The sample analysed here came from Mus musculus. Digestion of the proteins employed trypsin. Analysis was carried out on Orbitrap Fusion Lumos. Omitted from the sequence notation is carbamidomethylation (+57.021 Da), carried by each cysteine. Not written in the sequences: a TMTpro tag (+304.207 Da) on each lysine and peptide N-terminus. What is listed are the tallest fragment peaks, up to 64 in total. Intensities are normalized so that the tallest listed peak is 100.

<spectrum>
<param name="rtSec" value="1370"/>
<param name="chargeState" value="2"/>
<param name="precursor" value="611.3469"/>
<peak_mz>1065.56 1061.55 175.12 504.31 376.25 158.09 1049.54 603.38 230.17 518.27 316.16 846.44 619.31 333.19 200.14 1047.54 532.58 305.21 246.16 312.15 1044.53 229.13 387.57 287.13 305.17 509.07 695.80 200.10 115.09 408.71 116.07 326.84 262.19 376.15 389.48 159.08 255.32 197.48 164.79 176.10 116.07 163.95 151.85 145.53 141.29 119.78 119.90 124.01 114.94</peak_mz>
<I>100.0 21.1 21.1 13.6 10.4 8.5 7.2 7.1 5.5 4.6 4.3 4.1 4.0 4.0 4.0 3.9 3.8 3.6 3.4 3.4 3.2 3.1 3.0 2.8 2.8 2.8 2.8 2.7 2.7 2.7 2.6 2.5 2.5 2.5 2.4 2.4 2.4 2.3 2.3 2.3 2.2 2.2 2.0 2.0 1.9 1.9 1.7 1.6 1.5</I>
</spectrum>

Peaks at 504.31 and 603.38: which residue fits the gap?
Between the peaks lies a gap of 99.07, matching valine (V), for which the residue mass is 99.07.

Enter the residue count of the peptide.
Peptide length = 9 residues.

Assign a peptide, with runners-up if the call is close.
  AQVTGQSAR (prob. 0.99)

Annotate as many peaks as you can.
| m/z | ion |
|---|---|
| 175.12 | y1+ |
| 504.31 | b2+ |
| 376.25 | b1+ |
| 158.09 | y1-NH3+ |
| 603.38 | b3+ |
| 518.27 | y5+ |
| 316.16 | y3-NH3+ |
| 846.44 | y8+ |
| 619.31 | y6+ |
| 333.19 | y3+ |
| 305.21 | cleaved tag |
| 246.16 | y2+ |
| 229.13 | y2-NH3+ |
| 287.13 | TGQ internal |

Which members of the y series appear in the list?
y1, y2, y3, y5, y6 and y8.

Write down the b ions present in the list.
b1, b2 and b3.

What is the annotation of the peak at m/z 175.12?
That's y1+ at m/z 175.12, in other words the last residue (R), charge 1+.